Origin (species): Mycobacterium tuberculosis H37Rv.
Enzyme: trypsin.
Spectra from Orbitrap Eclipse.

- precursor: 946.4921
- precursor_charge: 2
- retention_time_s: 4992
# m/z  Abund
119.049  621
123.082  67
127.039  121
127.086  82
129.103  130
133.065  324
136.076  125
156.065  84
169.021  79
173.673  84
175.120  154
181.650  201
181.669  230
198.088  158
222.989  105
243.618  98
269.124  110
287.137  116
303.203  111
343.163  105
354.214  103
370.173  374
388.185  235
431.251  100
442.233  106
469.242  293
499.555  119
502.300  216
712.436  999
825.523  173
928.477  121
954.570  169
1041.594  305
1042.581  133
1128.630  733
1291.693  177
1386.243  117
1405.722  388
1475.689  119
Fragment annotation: 712.44 = y_7+, 1128.63 = y_11+, 1405.72 = y_13+, 370.17 = b_4-H2O+, 1041.59 = y_10+, 469.24 = b_5-H2O+, 388.19 = b_4+, 502.30 = y_5+, 1291.69 = y_12+, 825.52 = y_8+, 954.57 = y_9+, 129.10 = y_1-H2O+, 136.08 = Imm-Y, 287.14 = b_3+, 303.20 = y_3+, 269.12 = b_3-H2O+
Proposed peptide: ATNTVNYSSELPLAQGVK
Estimated probability: 0.99
Competing matches: none
Chemical formula: C82H134N22O29
Monoisotopic mass: 1890.9687 Da
Share of listed intensity explained: 58%
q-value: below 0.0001
From protein: aldehyde dehydrogenase (NAD(+)) (pcd, L7N650)
Location: 475-492
Protein's organism: Mycobacterium tuberculosis
Precursor neutral mass: 1890.970 Da